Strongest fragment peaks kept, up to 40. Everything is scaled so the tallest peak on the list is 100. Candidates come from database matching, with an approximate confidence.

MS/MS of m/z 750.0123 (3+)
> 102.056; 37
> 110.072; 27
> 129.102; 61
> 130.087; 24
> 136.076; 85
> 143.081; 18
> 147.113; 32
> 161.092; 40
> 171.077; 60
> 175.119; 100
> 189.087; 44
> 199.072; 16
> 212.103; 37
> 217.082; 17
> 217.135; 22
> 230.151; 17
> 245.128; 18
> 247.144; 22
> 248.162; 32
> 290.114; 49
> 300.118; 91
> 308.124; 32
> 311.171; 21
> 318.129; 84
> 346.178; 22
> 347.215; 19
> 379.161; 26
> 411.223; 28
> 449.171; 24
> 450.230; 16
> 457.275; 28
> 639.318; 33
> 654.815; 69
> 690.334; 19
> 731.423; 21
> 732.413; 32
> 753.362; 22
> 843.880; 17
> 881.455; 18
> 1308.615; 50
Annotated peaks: y1 at 147.11, y2 at 248.16, y3 at 411.22, y5 at 639.32, y6 at 753.36, y7 at 881.46, y11 at 1308.62, y11^2+ at 654.82, y12^2+ at 690.33, b2 at 189.09, b3 at 318.13, b4 at 449.17, y1-18 at 129.10, y1-17 at 130.09, y2-18 at 230.15, b2-18 at 171.08, b3-18 at 300.12, a2 at 161.09, SE-18 internal at 199.07, PN internal at 212.10, SE internal at 217.08, GSY-18 internal at 290.11, GSY internal at 308.12, GSYA internal at 379.16, Imm-E at 102.06, Imm-Y at 136.08
First choice: TSEMIGSYAPNTDKNPMYTK, probability 99%
PTMs: none
Formula: C96H150N24O34S2
Theoretical neutral mass: 2247.0188 Da
Precursor mass error: -1.6 ppm
Explained intensity: 73%
Backbone bonds with an ion: 11 of 19
Protein: Rho GDP-dissociation inhibitor (rdi-1, Q7RVX7)
Residues: 138-157
Order not fixed by the main ion series: T1-S2, I5-Y8, P10-D13, P16-M17

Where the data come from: Sample organism: Neurospora crassa. Recorded for this sample: strain: FGSC 2489; genotype: wild type; medium: Vogel's salts, pre-grown on 2% sucrose; treatment: glucomannodextrins; dose: 2 mM; time: 2 minute. The protease here was trypsin. The data come from Q Exactive.